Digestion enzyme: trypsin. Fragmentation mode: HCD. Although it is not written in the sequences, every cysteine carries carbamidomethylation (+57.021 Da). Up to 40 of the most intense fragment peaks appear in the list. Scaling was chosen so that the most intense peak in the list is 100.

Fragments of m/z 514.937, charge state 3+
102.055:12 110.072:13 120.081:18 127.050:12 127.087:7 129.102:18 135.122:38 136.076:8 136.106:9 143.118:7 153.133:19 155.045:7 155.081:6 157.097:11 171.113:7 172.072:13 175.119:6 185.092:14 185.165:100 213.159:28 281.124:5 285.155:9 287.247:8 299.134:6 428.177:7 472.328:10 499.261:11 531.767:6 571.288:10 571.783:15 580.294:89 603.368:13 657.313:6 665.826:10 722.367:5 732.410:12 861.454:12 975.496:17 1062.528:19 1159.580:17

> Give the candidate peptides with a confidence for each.
VLGNPSNEEMNAK(+6)K(+6) 99%

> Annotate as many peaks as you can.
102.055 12 Imm-E
110.072 13 unassigned
120.081 18 unassigned
127.050 12 unassigned
127.087 7 unassigned
129.102 18 unassigned
135.122 38 y1-H2O
136.076 8 unassigned
136.106 9 y1-NH3
143.118 7 internal LG-CO
153.133 19 y1
155.045 7 unassigned
155.081 6 unassigned
157.097 11 internal PS-CO
171.113 7 internal LG
172.072 13 internal GN
175.119 6 unassigned
185.092 14 internal PS
185.165 100 a2
213.159 28 b2
281.124 5 internal NPS-H2O
285.155 9 internal LGN
287.247 8 y2
299.134 6 internal NPS
428.177 7 internal PSNE
472.328 10 y4
499.261 11 unassigned
531.767 6 y9++
571.288 10 y10-H2O++
571.783 15 y10-NH3++
580.294 89 y10++
603.368 13 y5
657.313 6 y12-NH3++
665.826 10 y12++
722.367 5 y13++
732.410 12 y6
861.454 12 y7
975.496 17 y8
1062.528 19 y9
1159.580 17 y10